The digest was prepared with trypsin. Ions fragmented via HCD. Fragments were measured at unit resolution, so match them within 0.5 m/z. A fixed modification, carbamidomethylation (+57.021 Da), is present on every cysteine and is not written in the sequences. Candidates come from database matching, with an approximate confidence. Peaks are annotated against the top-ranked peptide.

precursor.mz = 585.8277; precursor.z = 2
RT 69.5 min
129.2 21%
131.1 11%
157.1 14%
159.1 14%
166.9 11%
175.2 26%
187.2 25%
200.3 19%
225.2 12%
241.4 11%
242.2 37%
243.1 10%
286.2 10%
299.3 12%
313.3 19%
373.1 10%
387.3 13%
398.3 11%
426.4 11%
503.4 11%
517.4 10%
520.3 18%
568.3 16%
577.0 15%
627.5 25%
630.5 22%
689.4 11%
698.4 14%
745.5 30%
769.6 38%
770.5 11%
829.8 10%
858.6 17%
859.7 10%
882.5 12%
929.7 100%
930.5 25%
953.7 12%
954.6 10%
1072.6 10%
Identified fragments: y1+ +R (175.2), y4+ +NLD (517.4), y5+ +L (630.5), y6+ +D (745.5), y7+ +I (858.6), y8+ +A (929.7), b2+ +IQ (242.2), b3+ +A (313.3), b4+ +I (426.4), b2-NH3+ (225.2), a4+ (398.3), parent-H2O++ (577.0), y7+ iso1 (859.7), y8+ iso1 (930.5)
Candidates:
1) IQAIDLNLDR | 0.99
Modified residues: none
Monoisotopic mass: 1169.6404 Da
Matched intensity: 48%
Backbone bonds with an ion: 6 of 9
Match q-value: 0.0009
Protein match: Uncharacterized protein (DR_0291, Q9RXL9)
Order not fixed by the main ion series: I1-Q2, N7-D9